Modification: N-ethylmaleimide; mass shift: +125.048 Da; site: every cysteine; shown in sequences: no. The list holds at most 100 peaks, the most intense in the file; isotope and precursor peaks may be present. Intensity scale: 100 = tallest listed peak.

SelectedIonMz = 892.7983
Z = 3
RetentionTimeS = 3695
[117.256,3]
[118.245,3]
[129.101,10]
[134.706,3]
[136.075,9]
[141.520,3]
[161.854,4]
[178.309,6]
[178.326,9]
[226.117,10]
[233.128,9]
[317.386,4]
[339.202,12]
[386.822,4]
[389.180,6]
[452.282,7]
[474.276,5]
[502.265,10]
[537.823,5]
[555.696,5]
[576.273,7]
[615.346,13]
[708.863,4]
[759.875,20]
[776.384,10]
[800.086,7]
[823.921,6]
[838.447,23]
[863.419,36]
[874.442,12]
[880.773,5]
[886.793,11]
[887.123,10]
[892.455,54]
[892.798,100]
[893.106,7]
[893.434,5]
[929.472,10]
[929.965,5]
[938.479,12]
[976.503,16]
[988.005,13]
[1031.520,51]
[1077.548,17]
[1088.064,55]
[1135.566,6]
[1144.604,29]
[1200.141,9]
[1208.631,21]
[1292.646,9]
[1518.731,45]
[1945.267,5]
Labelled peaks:
y5	576.27
y7 +SI	776.38
y8 +S	863.42
y9 +L	976.50
y10 +T	1077.55
y12 +SQ	1292.65
y14 +PE	1518.73
y14²⁺	759.88
y15²⁺ +K	823.92
y16²⁺ +T	874.44
y17²⁺ +Q	938.48
y18²⁺ +V	988.01
y19²⁺ +S	1031.52
y20²⁺ +L	1088.06
y21²⁺ +L	1144.60
y22²⁺ +Q	1208.63
y23³⁺ +P	838.45
b3 +YPQ	389.18
b4 +L	502.27
b5 +L	615.35
y17-H2O²⁺	929.47
a2	233.13
p-H2O³⁺	886.79
p³⁺	892.80
int(PQ)	226.12
int(PQL)	339.20
Imm-Y	136.08
p-H2O³⁺+i	887.12
Assignment: YPQLLSVQTKPESQTLSSINTGER (high, 99%)
Formula: C115H190N32O41
Precursor error: -1.3 ppm
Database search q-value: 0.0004
Residues whose order the peaks leave open: P11-E12, S13-Q14, S18-I19, N20-R24

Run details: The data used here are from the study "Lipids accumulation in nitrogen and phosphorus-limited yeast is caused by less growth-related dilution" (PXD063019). Species listed for the study: Yarrowia lipolytica and Rhodotorula toruloides. Sample details: strain: IFO0880; material: cells; method: label-free data-dependent acquisition, Orbitrap Fusion Lumos. Digest: trypsin. The technique used to fragment the peptides was HCD.